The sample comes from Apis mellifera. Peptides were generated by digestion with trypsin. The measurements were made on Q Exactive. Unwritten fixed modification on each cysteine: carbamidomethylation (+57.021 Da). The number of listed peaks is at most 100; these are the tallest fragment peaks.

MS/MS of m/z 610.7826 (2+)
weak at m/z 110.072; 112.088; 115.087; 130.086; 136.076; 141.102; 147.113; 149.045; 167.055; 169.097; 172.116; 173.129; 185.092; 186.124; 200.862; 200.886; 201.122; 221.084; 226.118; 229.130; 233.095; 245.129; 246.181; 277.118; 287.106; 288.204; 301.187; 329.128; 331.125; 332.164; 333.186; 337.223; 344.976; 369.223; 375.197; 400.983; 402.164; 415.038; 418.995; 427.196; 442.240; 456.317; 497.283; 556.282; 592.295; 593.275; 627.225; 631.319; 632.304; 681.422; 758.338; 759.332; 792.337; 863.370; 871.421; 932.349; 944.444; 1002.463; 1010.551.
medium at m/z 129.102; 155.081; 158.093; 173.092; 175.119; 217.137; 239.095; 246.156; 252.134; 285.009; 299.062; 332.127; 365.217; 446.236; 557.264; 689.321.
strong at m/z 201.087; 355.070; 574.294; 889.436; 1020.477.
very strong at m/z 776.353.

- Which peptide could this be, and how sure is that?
  AEMLSDQAEAR
Posterior probability: 99%

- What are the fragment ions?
  immonium R-NH3 112.088 | y1-NH3 158.093 | a2 173.092 | internal LS-CO 173.129 | y1 175.119 | b2 201.087 | internal LS 201.122 | internal ML-CO 217.137 | y2-NH3 229.130 | internal ML 245.129 | y2 246.156 | internal SDQ 331.125 | b3 332.127 | internal MLS 332.164 | y3 375.197 | internal SDQA 402.164 | b4-H2O 427.196 | y4 446.236 | y5-H2O 556.282 | y5-NH3 557.264 | y5 574.294 | y6 689.321 | y7-H2O 758.338 | y7-NH3 759.332 | y7 776.353 | y8-H2O 871.421 | y8 889.436 | y9-H2O 1002.463 | y9 1020.477

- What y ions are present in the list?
  y1, y2, y3, y4, y5, y6, y7, y8 and y9.

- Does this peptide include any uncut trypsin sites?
  Missed sites: 0.